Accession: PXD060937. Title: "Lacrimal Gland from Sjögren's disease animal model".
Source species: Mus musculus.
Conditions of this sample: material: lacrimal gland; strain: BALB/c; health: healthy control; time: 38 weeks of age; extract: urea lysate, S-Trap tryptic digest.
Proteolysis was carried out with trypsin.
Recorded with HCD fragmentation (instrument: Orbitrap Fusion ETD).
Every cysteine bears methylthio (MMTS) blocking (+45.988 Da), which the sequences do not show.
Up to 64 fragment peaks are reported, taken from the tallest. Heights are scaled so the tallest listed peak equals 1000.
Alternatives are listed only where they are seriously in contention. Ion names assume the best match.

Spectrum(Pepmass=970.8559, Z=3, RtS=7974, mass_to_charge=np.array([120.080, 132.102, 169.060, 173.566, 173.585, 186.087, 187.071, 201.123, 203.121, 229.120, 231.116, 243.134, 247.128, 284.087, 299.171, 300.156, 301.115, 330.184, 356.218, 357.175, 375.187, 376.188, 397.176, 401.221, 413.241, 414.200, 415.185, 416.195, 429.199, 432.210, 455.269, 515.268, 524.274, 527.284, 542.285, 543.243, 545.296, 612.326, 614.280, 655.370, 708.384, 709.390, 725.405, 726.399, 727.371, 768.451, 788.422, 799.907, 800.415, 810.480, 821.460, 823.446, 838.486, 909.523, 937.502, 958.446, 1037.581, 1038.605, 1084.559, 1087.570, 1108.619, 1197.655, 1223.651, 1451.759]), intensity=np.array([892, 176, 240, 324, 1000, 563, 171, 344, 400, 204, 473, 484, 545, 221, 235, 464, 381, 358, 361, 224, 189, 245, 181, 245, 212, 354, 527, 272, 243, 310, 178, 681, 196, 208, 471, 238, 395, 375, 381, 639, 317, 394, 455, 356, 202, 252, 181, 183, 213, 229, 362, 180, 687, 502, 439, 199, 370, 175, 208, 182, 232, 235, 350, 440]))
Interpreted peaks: 132.102 = y_1; 247.128 = y_2; 375.187 = y_3; 432.210 = y_4; 545.296 = y_5; 231.116 = b_2; 330.184 = b_3; 401.221 = b_4; 515.268 = b_5; 725.405 = b_7; 838.486 = b_8; 909.523 = b_9; 1037.581 = b_10; 1108.619 = b_11; 1223.651 = b_12; 1451.759 = b_14; 229.120 = y_2-H2O; 357.175 = y_3-H2O; 414.200 = y_4-H2O; 415.185 = y_4-NH3; 527.284 = y_5-H2O; 708.384 = b_7-NH3; 821.460 = b_8-NH3; 203.121 = a_2; 186.087 = internal AN; 187.071 = internal AD; 243.134 = internal EL; 299.171 = internal LGQ; 300.156 = internal ADI; 301.115 = internal GQD; 356.218 = internal LEL; 376.188 = internal IDF; 413.241 = internal LLGE; 429.199 = internal GELE; 120.080 = immonium F
Best candidate: MVVANPILAQADIDFLLGELELLGQDL
Match probability: 99%
Calculated monoisotopic mass: 2909.5460 Da
Precursor mass error: -0.0 ppm
Explained intensity: 60%
Source protein: Cysteine sulfinic acid decarboxylase (Csad, Q9DBE0)
Position in protein: 467-493
Taxon: Mus musculus
Order not shown by the fragments: M1-V2, P6-I7, I13-D14, F15-L22